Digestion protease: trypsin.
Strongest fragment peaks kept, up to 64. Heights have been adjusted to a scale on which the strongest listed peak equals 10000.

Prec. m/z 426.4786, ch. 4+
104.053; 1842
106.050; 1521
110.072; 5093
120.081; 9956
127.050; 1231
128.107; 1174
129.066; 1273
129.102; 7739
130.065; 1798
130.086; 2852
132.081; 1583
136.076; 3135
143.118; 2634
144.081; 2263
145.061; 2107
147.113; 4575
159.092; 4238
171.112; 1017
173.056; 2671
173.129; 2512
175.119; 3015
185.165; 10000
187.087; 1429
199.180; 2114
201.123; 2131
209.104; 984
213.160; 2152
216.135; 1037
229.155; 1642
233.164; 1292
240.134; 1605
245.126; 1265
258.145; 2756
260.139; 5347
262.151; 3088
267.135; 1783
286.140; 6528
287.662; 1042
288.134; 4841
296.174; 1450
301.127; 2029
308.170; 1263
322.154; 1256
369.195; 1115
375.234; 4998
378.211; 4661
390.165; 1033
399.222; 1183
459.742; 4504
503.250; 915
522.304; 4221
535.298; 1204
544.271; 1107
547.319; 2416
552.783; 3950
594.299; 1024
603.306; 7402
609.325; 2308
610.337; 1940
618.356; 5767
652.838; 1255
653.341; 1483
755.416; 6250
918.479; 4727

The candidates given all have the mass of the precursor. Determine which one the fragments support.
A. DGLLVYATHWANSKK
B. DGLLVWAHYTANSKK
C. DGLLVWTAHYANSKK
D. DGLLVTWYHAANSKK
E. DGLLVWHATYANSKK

Answer: D
A count of matched b and y ions gives 7 for A, 8 for B, 9 for C, 13 for D and 7 for E.

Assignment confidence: high, 99%
Fragment assignments: H immonium (110.072), y1-H2O (129.102), y1-NH3 (130.086), Y immonium (136.076), a2 (145.061), y1 (147.113), W immonium (159.092), b2 (173.056), int VT-CO (173.129), int LV-CO (185.165), int VT (201.123), int HA (209.104), int LV (213.160), int SK (216.135), a3 (258.145), int TW-CO (260.139), b3 (286.140), int TW (288.134), int YH (301.127), y7++ (378.211), b4 (399.222), y8++ (459.742), y9-NH3++ (544.271), y5 (547.319), y9++ (552.783), y10-H2O++ (594.299), y10++ (603.306), y6 (618.356), y11++ (652.838), y11++ 13C (653.341), y7 (755.416), y8 (918.479)
Likely interfering peptide: GLHLNMSFISR, charge 3, m/z 425.56; its peaks: b2 (171.112), y1 (175.119), y2 (262.151), b3 (308.170), y3 (375.234), y4 (522.304), b5 (535.298)